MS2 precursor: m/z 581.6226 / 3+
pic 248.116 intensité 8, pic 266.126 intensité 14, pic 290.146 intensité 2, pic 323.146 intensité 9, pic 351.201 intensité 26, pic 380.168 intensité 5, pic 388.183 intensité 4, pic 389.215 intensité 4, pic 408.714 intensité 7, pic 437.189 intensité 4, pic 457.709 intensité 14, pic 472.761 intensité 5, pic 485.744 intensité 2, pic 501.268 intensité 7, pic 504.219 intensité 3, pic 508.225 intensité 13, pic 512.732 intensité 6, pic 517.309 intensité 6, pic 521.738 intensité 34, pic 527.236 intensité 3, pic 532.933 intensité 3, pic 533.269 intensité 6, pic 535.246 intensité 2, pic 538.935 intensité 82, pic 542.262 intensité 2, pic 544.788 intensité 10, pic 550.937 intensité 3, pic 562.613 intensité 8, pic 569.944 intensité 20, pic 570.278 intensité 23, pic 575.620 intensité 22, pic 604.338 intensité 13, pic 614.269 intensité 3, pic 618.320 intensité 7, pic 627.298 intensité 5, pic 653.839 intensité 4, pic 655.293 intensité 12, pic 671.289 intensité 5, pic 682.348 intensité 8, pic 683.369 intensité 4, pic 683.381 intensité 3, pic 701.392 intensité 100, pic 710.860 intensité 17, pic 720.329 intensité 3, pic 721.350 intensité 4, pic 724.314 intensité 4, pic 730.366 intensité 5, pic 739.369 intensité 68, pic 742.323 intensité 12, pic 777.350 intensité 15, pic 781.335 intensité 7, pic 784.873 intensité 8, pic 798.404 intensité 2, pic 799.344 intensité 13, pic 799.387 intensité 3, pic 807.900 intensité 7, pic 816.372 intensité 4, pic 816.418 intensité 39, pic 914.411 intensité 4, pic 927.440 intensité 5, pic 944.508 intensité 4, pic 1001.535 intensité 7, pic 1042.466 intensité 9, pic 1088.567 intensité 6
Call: GAHGGGAFSGKDPSKVDR
P(correct): 99%
Molecular formula: C73H115N25O25 | Theoretical neutral mass: 1741.8496 Da | Precursor error: -2.1 ppm | Measured neutral mass: 1741.846 Da
Fragment matches: 701.392 -> y6, 538.935 -> y16^3, 739.369 -> y15^2, 816.418 -> y7, 521.738 -> b12^2, 351.201 -> y6^2, 575.620 -> parent-H2O^3, 710.860 -> y14^2, 266.126 -> b3, 604.338 -> y5, 508.225 -> b7, 799.344 -> b10, 655.293 -> b8, 742.323 -> b9, 544.788 -> y10^2, 323.146 -> b4, 1042.466 -> b12, 682.348 -> y13^2, 562.613 -> y17^3, 784.873 -> b17^2, 248.116 -> b3-H2O, 618.320 -> y11^2, 501.268 -> y9^2, 408.714 -> y7^2, 1001.535 -> y9, 781.335 -> b10-H2O, 807.900 -> y16^2, 512.732 -> b12-H2O^2, 1088.567 -> y10, 517.309 -> y4, 472.761 -> y8^2, 927.440 -> b11, 380.168 -> b5, 627.298 -> a8, 730.366 -> y15-H2O^2, 437.189 -> b6, 389.215 -> y3, 724.314 -> b9-H2O, 944.508 -> y8, 653.839 -> y12^2, 388.183 -> int. SGKD, 799.387 -> y7-NH3, 683.381 -> y6-H2O, 290.146 -> y2, 798.404 -> y7-H2O

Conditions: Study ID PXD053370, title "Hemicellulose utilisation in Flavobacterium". Species of origin: Flavobacterium sp. F52. The peptides come from proteins digested with trypsin. Data acquired on Orbitrap Fusion.